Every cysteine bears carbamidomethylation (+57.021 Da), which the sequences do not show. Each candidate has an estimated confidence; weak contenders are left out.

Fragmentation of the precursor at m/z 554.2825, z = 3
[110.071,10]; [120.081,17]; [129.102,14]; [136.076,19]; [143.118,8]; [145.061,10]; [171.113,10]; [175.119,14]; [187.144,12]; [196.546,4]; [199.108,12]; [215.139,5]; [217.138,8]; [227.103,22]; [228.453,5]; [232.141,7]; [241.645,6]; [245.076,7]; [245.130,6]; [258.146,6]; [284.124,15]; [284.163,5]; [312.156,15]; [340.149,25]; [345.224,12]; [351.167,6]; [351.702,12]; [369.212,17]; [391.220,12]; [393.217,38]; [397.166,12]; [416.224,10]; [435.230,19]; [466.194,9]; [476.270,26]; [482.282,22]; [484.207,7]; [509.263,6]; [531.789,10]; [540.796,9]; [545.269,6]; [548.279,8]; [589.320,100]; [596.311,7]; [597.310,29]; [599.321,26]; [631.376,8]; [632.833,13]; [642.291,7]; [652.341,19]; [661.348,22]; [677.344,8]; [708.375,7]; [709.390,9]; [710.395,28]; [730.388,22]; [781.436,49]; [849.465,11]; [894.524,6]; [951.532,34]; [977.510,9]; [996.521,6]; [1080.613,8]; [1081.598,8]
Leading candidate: (pyro)-QDLGSPEGIALDHLGR
Probability: 0.99
Modified residues: cyclisation to pyroglutamate on the N-terminus | Molecular formula: C71H113N21O25 | Monoisotopic mass: 1659.8216 Da | Mass error: +2.4 ppm | Bond coverage: 13 of 15 | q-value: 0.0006 | Organism: Rattus norvegicus | Neutral mass: 1659.826 Da
Assignments: y11++ (589.32) | y7+ (781.44) | y9+ (951.53) | y5+ (597.31) | y6+ (710.40) | y9++ (476.27) | b3+ (340.15) | y4+ (482.28) | y13++ (661.35) | internal-PE (227.10) | y13-H2O++ (652.34) | internal-PEG (284.12) | a3+ (312.16) | y1+ (175.12) | y12++ (632.83) | y3+ (345.22) | internal-PE-CO (199.11) | y7++ (391.22) | b4+ (397.17) | imm(H) (110.07) | internal-GS (145.06) | internal-LG (171.11) | y10-H2O++ (531.79) | y10++ (540.80) | b5-H2O+ (466.19) | internal-LG-CO (143.12) | p-H2O+++ (548.28) | b5+ (484.21) | y2+ (232.14) | y8+ (894.52) | y4++ (241.65) | internal-LGS (258.15)

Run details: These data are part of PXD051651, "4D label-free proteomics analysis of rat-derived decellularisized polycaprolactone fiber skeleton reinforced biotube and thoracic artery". Organism of origin: Rattus norvegicus. Sample details: material: decellularized polycaprolactone fiber reinforced biotube. The peptides result from digestion with trypsin. Data were collected with HCD fragmentation on Orbitrap Fusion.